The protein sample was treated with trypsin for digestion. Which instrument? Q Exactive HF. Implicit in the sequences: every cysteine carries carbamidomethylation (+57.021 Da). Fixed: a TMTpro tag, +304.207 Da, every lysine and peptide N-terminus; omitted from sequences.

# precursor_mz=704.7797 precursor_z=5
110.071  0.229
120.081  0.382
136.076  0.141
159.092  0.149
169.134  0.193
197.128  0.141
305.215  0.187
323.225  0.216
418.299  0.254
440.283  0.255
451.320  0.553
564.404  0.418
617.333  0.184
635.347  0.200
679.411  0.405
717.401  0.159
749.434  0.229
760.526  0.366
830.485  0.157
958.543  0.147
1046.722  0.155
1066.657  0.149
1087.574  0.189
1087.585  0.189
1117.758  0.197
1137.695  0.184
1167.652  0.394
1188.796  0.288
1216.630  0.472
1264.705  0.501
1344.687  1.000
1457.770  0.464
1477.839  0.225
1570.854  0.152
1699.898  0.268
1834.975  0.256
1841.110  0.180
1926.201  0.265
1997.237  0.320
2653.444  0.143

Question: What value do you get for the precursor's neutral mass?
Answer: 3518.862 Da, where the mass equals 5 times (m/z − 1.00728).

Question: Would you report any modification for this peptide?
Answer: No, nothing to report.

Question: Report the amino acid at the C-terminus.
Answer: K, lysine.

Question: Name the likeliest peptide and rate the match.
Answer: QHFIQEEQILEIDCTMLTPEPVLK
Match confidence: 0.99

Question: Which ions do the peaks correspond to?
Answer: 451.320 (y(1)+); 564.404 (y(2)+); 760.526 (y(4)+); 717.401 (b(3)+); 830.485 (b(4)+); 958.543 (b(5)+); 1087.585 (b(6)+); 1216.630 (b(7)+); 1344.687 (b(8)+); 1457.770 (b(9)+); 1570.854 (b(10)+); 1699.898 (b(11)+); 169.134 (internal PV-CO); 197.128 (internal PV); 110.071 (imm. H); 120.081 (imm. F); 305.215 (intact tag)

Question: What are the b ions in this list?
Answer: b3, b4, b5, b6, b7, b8, b9, b10 and b11.

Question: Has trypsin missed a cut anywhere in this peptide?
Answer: None present.